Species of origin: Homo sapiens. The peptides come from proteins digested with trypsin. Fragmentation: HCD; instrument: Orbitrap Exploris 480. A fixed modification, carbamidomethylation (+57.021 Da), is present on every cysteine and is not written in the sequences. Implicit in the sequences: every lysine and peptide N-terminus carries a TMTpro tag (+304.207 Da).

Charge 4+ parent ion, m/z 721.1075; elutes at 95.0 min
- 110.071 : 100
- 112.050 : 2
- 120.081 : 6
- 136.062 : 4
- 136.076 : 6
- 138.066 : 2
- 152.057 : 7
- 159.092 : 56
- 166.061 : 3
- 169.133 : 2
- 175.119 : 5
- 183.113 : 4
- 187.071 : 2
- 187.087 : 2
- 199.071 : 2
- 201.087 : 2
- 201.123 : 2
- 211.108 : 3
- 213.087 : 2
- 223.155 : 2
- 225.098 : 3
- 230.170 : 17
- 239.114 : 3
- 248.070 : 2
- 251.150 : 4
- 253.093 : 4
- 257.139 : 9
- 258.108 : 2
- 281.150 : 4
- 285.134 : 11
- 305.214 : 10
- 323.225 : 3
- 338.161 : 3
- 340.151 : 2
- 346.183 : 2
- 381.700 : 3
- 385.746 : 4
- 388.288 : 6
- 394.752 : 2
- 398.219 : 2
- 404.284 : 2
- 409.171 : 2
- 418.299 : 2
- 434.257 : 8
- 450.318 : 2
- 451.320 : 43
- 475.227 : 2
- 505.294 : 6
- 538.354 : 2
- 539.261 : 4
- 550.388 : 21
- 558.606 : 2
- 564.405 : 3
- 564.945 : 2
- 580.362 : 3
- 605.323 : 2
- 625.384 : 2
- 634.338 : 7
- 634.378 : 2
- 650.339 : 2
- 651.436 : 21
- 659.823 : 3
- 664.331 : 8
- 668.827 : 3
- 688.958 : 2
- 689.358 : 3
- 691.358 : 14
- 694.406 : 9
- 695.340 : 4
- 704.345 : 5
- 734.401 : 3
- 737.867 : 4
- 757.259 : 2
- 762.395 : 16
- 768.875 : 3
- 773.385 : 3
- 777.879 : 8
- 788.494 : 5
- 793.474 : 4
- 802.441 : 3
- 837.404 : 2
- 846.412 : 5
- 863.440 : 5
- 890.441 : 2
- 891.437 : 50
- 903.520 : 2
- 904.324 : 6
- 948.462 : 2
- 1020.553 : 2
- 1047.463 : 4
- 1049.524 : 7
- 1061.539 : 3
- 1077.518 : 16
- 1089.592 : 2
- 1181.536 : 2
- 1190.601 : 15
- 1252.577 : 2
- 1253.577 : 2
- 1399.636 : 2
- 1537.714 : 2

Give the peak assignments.
110.07 [H immonium], 159.09 [W immonium], 891.44 [b6], 451.32 [y1], 550.39 [y2], 651.44 [y3], 1077.52 [b7], 762.40 [b5], 1190.60 [b8], 691.36 [b4], 285.13 [internal HF], 305.21 [intact tag], 257.14 [internal HF-CO], 434.26 [b1], 664.33 [b9^2], 777.88 [y11^2], 634.34 [b3], 1049.52 [a7], 120.08 [F immonium], 505.29 [b2], 704.35 [y10^2], 863.44 [a6], 788.49 [y4], 846.41 [y12^2], 251.15 [internal LH], 1047.46 [b16^2], 253.09 [internal DH], 737.87 [b10^2], 385.75 [y4-H2O^2], 183.11 [internal TV-H2O], 695.34 [y10-H2O^2], 668.83 [y9^2], 225.10 [internal DH-CO], 773.39 [b11^2], 768.88 [y11-H2O^2], 239.11 [internal HT], 734.40 [a5], 659.82 [y9-H2O^2], 258.11 [internal AEG], 837.40 [y12-H2O^2], 201.09 [internal AE], 187.07 [internal EG], 394.75 [y4^2], 223.16 [internal LH-CO], 398.22 [internal LHF], 1089.59 [y7], 903.52 [y5], 201.12 [internal TV], 248.07 [internal SC], 1537.71 [y11-NH3]

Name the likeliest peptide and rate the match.
EAEGAEWLHFASCGEDHTVK
Conf.: 0.99

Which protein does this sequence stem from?
Elongator complex protein 2 (ELP2, Q6IA86), residues 798 to 817.

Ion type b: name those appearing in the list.
b1, b2, b3, b4, b5, b6, b7, b8, b9, b10, b11 and b16.

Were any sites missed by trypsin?
None were missed.

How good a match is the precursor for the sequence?
Compared with the calculated m/z (721.1072), the error amounts to +0.4 ppm.